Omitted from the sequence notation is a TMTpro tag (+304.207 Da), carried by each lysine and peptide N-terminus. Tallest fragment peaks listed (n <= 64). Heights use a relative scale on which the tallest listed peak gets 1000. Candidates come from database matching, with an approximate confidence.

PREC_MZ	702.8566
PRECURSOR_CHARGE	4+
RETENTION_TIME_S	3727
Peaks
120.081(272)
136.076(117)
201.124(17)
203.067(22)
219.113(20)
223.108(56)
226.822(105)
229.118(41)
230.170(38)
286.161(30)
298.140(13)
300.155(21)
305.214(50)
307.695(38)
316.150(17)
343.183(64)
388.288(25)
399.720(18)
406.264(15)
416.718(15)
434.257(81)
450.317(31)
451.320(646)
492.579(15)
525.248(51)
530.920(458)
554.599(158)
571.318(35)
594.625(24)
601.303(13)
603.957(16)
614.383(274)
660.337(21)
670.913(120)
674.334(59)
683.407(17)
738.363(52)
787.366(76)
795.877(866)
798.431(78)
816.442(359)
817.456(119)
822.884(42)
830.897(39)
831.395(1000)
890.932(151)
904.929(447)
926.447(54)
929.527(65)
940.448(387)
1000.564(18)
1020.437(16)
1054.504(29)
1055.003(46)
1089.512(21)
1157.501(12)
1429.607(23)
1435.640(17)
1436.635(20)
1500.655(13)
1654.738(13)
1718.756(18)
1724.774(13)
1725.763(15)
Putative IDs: {"EHNFTREEQDAFAIDSYK": 0.99}
Elemental formula: C112[13C]14H188N28[15N]4O40
Share of listed intensity explained: 86%
Bonds covered: 14 of 17
Organism: Bdellovibrio bacteriovorus
Observed mass: 2807.397 Da
Order not shown by the fragments: T5-E8
Fragment matches: 451.320 (y1); 614.383 (y2); 307.695 (y2^2); 816.442 (y4); 929.527 (y5); 1000.564 (y6); 434.257 (b1); 571.318 (b2); 286.161 (b2^2); 343.183 (b3^2); 416.718 (b4^2); 674.334 (b8^2); 738.363 (b9^2); 492.579 (b9^3); 795.877 (b10^2); 530.920 (b10^3); 831.395 (b11^2); 554.599 (b11^3); 904.929 (b12^2); 940.448 (b13^2); 1054.504 (b15^2); 683.407 (y3-H2O); 798.431 (y4-H2O); 399.720 (y4-H2O^2); 601.303 (b7-NH3^2); 787.366 (b10-NH3^2); 822.884 (b11-NH3^2); 1089.512 (b16-NH3^2); 406.264 (a1); 201.124 (int ID-CO); 203.067 (int DS); 219.113 (int AF); 229.118 (int ID); 298.140 (int IDS-H2O); 300.155 (int AID); 316.150 (int IDS); 120.081 (F immonium); 136.076 (Y immonium); 305.214 (cleaved tag); 1055.003 (b15^2 isotope)

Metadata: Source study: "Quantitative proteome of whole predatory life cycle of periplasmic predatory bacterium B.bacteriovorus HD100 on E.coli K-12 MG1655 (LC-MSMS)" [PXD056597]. In terms of species, the sample is from Bdellovibrio bacteriovorus HD100. The sample: strain: HD100 and K-12 MG1655; material: cell pellet; genotype: wild type; medium: Ca/HEPES buffer. Enzymatic digestion was performed using trypsin. The peptides were measured on Orbitrap Fusion Lumos.